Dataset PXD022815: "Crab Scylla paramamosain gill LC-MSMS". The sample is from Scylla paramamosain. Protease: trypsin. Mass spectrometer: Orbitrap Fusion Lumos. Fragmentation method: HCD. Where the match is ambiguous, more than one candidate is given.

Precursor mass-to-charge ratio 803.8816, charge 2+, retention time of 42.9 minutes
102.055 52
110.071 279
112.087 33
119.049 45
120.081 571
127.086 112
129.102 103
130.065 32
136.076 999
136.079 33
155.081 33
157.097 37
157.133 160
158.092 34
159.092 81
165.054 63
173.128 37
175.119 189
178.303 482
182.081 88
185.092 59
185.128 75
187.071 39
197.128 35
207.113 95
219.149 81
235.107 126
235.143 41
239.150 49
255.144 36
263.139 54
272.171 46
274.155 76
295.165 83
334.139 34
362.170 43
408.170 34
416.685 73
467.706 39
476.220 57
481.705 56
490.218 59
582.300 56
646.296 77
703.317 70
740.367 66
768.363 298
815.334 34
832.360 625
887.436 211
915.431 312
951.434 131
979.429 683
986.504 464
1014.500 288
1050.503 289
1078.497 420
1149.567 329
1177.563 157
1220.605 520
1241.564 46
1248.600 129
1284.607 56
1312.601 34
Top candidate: VRM[Oxidation]NEGEFVYAIY, very strong
Modifications: oxidation on M3
Chemical formula: C73H107N17O22S
Precursor error: -0.7 ppm
Explained intensity: 58%
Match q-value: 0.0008
Measured neutral mass: 1605.749 Da
Termini: one end was not made by the enzyme
Assigned peaks: imm. E = 102.06; imm. R-NH3 = 112.09; imm. F = 120.08; imm. Y = 136.08; y1 = 182.08; b2-NH3 = 239.15; y2 = 295.17; GEF internal = 334.14; b7-NH3 2+ = 408.17; b7 2+ = 416.69; b8-NH3 2+ = 481.71; b8 2+ = 490.22; b5-CH4SO = 582.30; b5 = 646.30; b6 = 703.32; b7-CH4SO = 768.36; b7-NH3 = 815.33; b7 = 832.36; b8-CH4SO = 915.43; a8 = 951.43; b8 = 979.43; b9-CH4SO = 1014.50; a9 = 1050.50; b9 = 1078.50; b10-CH4SO = 1177.56; b10 = 1241.56; b11-CH4SO = 1248.60; a11 = 1284.61; b11 = 1312.60